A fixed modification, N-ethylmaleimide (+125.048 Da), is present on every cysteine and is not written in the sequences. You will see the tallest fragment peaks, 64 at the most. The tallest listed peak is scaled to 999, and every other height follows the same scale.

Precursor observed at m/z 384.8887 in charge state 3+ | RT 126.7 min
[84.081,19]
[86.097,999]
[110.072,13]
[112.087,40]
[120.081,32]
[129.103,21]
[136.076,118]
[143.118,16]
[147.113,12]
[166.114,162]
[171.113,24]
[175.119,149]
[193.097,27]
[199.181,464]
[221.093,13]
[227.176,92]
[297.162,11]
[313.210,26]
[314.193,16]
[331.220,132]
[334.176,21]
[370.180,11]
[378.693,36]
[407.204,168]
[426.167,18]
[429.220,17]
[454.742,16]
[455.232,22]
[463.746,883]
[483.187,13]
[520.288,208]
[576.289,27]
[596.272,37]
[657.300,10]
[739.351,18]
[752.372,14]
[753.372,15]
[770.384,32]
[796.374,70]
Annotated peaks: 86.097 = imm. L/I, 112.087 = imm. R-NH3, 120.081 = imm. F, 136.076 = imm. Y, 143.118 = internal LG-CO, 166.114 = y2^2, 171.113 = internal LG, 175.119 = y1, 193.097 = internal GY-CO, 199.181 = a2, 221.093 = internal GY, 227.176 = b2, 297.162 = y4^2, 313.210 = y2-H2O, 314.193 = y2-NH3, 331.220 = y2, 334.176 = internal LGY, 370.180 = y5-NH3^2, 378.693 = y5^2, 407.204 = y6^2, 426.167 = internal YFD, 429.220 = y3-NH3, 454.742 = y7-H2O^2, 455.232 = y7-NH3^2, 463.746 = y7^2, 483.187 = internal GYFD, 520.288 = y8^2, 576.289 = y4-NH3, 739.351 = y5-NH3, 796.374 = y6-NH3
Interpretation: LILGYFDRR [0.99]
Modifications: none
Elemental formula: C54H85N15O13
Calculated monoisotopic mass: 1151.6451 Da
Precursor mass error: -0.7 ppm
Explained intensity: 96%
Bonds covered: 7 of 8
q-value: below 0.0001
Measured neutral mass: 1151.644 Da
Residues the ladder does not order: F6-D7

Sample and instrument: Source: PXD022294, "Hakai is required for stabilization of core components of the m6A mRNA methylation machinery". The analysed material came from Drosophila melanogaster. Conditions of this sample: strain: S2R+; material: cells; genotype: control knockdown (lacZ dsRNA). Protein digestion was performed with trypsin. The mass spectrometer used was Q Exactive Plus, with HCD as the fragmentation method.